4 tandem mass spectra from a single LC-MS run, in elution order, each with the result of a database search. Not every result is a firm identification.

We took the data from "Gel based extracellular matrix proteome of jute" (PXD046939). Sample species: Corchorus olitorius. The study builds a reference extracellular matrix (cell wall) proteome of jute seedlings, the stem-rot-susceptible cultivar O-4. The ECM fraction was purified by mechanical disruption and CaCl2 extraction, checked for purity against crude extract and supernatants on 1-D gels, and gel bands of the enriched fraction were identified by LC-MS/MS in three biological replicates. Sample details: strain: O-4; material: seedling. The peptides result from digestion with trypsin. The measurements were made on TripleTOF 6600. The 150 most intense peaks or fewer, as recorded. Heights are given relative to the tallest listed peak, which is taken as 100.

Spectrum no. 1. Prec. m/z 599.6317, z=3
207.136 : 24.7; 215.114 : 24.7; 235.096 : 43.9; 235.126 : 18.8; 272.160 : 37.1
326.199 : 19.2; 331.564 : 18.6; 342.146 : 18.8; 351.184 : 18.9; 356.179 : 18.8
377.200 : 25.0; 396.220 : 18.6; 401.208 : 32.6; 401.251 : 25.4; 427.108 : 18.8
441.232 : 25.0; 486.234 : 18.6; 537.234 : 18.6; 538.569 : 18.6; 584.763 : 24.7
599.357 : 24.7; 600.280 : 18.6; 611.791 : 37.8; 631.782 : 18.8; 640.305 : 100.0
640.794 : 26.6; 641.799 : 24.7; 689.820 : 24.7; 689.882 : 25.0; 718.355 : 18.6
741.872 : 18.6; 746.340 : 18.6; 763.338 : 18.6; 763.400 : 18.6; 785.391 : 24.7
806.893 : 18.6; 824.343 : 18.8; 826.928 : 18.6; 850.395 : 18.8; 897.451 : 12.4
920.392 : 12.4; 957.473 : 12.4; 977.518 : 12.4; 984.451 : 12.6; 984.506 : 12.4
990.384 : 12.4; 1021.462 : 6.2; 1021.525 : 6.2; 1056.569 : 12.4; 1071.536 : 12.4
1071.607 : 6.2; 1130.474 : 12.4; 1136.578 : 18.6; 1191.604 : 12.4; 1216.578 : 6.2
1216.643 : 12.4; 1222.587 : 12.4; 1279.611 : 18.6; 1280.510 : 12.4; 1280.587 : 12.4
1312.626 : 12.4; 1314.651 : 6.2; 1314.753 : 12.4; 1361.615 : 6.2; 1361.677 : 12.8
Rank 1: AISFVGSNTAGM[Oxidation]HIYGR
Estimated probability: 90%
Explained peaks: y9 at 1021.46 | y11 +SN at 1222.59 | y11^2 at 611.79 | y12 +G at 1279.61 | y12^2 at 640.31 | y13^2 +V at 689.82 | y14^2 +F at 763.34 | y15^2 +S at 806.89 | b3 +AIS at 272.16 | y2-NH3 at 215.11 | y3-H2O at 377.20 | y10-CH4SO at 1071.54 | y12-NH3^2 at 631.78 | y13-CH4SO at 1314.65 | y13-NH3 at 1361.62 | b4-H2O at 401.21

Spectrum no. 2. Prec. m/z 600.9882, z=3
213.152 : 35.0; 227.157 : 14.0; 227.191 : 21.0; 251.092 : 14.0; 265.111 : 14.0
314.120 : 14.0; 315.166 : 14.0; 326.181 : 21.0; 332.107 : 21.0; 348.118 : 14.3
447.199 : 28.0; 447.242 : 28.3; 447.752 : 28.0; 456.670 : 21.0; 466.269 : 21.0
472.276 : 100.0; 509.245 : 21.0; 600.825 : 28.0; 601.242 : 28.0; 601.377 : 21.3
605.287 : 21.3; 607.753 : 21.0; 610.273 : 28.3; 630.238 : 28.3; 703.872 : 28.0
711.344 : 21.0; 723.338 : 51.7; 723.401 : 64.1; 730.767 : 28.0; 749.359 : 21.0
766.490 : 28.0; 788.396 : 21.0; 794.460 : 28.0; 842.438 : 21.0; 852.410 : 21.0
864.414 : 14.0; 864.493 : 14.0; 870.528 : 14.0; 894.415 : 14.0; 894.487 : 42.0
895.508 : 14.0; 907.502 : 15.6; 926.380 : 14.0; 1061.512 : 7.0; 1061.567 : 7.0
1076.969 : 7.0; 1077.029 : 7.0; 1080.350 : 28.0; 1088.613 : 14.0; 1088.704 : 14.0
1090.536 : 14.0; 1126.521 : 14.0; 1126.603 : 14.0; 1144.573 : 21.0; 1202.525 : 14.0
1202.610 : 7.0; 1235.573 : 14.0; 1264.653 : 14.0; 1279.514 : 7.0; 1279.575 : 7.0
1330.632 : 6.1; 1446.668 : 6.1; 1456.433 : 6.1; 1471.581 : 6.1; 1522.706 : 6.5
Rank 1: LLVSHESQLAIYDANK
Estimated probability: 60%
Explained peaks: y5 at 610.27 | y8 +LAI at 907.50 | b8 at 894.49 | b8^2 at 447.75 | y3-NH3 at 315.17 | b10-NH3 at 1061.57

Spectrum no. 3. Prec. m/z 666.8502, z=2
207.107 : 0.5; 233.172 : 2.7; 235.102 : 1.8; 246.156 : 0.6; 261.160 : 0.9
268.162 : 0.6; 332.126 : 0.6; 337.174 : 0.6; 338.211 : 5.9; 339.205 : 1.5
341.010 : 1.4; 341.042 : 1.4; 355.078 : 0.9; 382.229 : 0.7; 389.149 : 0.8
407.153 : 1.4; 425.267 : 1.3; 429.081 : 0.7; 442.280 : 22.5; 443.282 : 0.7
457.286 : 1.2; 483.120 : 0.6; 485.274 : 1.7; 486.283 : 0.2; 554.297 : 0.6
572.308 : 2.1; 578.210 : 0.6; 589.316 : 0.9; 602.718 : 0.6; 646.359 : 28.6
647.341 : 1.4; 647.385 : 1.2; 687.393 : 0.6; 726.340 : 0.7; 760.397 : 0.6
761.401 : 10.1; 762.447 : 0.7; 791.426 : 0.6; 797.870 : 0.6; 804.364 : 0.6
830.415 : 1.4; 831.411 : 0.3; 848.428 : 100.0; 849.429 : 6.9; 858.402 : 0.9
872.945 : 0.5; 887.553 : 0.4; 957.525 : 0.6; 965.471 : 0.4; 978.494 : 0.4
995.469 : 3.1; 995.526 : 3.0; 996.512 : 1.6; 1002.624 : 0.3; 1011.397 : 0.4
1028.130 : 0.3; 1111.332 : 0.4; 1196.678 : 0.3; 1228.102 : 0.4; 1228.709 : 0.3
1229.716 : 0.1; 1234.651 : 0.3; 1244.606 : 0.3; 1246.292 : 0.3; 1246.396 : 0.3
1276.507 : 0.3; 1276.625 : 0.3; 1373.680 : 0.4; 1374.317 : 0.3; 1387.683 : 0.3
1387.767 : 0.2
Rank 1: [Gln->pyro-Glu]-QLLFSDGFPVAR
Estimated probability: 90%
Explained peaks: y2 +AR at 246.16 | y4 +PV at 442.28 | y6 +GF at 646.36 | y7 +D at 761.40 | y8 +S at 848.43 | y9 +F at 995.47 | b3 +[Gln->pyro-Glu]-QLL at 338.21 | b4 +F at 485.27 | b5 +S at 572.31 | y4-NH3 at 425.27 | y8-H2O at 830.42 | y9-NH3 at 978.49 | b2-H2O at 207.11 | b5-H2O at 554.30 | b7-H2O at 726.34 | a4 at 457.29 | internal-LF at 261.16 | internal-PVA at 268.16 | internal-FSDG at 407.15 | y4 13C at 443.28 | b4 13C at 486.28 | y8-H2O 13C at 831.41 | y8 13C at 849.43

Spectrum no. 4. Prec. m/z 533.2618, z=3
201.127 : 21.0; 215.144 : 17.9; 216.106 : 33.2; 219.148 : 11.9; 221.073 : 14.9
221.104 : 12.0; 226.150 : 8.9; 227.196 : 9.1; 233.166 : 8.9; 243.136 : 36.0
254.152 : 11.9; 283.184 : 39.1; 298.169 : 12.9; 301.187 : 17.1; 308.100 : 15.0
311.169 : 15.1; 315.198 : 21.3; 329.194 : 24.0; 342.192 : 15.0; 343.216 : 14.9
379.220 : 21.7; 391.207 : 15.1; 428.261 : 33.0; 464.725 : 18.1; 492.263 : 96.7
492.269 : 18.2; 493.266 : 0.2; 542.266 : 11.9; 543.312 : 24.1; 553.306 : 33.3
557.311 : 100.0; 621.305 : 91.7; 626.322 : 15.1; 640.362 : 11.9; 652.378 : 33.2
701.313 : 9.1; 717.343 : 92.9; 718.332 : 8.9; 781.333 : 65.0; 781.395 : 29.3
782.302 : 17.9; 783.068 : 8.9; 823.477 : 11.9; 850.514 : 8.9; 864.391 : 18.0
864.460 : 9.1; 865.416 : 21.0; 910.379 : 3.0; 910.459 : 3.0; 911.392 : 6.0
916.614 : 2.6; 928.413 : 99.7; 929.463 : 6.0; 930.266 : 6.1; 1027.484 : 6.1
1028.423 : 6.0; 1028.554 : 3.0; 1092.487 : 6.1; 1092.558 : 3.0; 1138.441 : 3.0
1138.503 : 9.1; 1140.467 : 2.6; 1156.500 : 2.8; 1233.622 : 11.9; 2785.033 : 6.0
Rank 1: GGTLLEVFC[Carbamidomethyl]ELM[Oxidation]GR
Estimated probability: 99%
Explained peaks: y4 at 492.26 | y5 +E at 621.31 | y6 +C[Carbamidomethyl] at 781.33 | y7 +F at 928.41 | y7^2 at 464.73 | y8 +V at 1027.48 | y9 +E at 1156.50 | b3 +GGT at 216.11 | b4 +L at 329.19 | y4-CH4SO at 428.26 | y5-CH4SO at 557.31 | y6-CH4SO at 717.34 | y7-H2O at 910.38 | y7-NH3 at 911.39 | y9-H2O at 1138.50 | y10-H2O^2 at 626.32 | b4-H2O at 311.17 | b6-H2O at 553.31 | b7-H2O at 652.38 | a4 at 301.19 | y4 13C at 493.27